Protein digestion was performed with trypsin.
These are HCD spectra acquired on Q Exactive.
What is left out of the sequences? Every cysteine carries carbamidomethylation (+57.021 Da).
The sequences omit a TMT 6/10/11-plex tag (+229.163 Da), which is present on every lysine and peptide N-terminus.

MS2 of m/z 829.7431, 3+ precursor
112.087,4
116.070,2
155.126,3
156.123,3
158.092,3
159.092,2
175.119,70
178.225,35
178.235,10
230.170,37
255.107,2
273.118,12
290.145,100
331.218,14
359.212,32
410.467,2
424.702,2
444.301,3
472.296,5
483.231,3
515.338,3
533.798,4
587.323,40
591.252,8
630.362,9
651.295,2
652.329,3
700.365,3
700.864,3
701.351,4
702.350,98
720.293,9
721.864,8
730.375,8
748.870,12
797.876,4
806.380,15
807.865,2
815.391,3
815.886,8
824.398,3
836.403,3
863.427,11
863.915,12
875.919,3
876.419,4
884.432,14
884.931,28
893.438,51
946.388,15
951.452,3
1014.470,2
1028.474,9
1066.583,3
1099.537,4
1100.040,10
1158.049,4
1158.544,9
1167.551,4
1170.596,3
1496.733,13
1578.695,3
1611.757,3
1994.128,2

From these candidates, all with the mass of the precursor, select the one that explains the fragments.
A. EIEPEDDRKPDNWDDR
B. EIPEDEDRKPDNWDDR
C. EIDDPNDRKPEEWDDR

The answer is C.

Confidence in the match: very high, 99%
Matched peaks:
- 290.145: y2
- 702.350: b4
- 175.119: y1
- 893.438: y12 2+
- 587.323: b3
- 230.170: cleaved tag
- 359.212: b1
- 884.931: y12-NH3 2+
- 946.388: y7
- 331.218: a1
- 884.432: y12-H2O 2+
- 273.118: y2-NH3
- 720.293: y5
- 1028.474: b7
- 730.375: y9 2+
- 591.252: y4
- 721.864: y9-NH3 2+
- 472.296: b2
- 1167.551: b8-NH3
- 1099.537: b14 2+
- 112.087: imm. R-NH3
- 483.231: int(PNDR)
- 444.301: a2
- 158.092: y1-NH3
- 836.403: y11-NH3 2+
- 652.329: y8 2+
- 159.092: imm. W